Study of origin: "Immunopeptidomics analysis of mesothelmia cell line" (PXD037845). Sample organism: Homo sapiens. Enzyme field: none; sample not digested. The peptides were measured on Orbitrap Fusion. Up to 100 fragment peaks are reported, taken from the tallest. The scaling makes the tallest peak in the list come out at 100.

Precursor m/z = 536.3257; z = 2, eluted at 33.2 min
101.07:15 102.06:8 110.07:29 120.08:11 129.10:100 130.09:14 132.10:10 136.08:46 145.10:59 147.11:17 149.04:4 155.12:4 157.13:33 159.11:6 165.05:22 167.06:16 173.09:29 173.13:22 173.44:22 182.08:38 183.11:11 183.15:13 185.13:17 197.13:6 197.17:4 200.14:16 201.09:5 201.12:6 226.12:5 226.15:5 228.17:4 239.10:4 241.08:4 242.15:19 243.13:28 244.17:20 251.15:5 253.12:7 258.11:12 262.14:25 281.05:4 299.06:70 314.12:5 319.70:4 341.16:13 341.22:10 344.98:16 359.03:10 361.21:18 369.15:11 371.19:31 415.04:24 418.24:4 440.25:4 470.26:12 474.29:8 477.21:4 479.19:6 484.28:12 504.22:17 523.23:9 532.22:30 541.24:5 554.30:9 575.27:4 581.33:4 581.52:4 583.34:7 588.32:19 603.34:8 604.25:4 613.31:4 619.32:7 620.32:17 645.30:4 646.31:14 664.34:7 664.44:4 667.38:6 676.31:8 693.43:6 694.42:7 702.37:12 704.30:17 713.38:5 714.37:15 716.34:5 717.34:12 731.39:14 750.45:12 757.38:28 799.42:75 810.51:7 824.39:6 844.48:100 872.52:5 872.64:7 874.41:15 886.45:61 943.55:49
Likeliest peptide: KVIQEIVDK (99%)
Elemental formula: C48H86N12O15
Cleavages seen: 8 of 8
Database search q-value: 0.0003
Residues whose order the peaks leave open: none
Fragment assignments:
m/z 147.11: y1
m/z 262.14: y2
m/z 361.21: y3
m/z 474.29: y4
m/z 603.34: y5
m/z 731.39: y6
m/z 844.48: y7
m/z 943.55: y8
m/z 228.17: b2
m/z 810.51: b7
m/z 129.10: y1-H2O
m/z 130.09: y1-NH3
m/z 713.38: y6-H2O
m/z 714.37: y6-NH3
m/z 226.15: b4-H2O 2+
m/z 581.33: b5-NH3
m/z 693.43: b6-H2O
m/z 694.42: b6-NH3
m/z 101.07: Imm-Q
m/z 102.06: Imm-E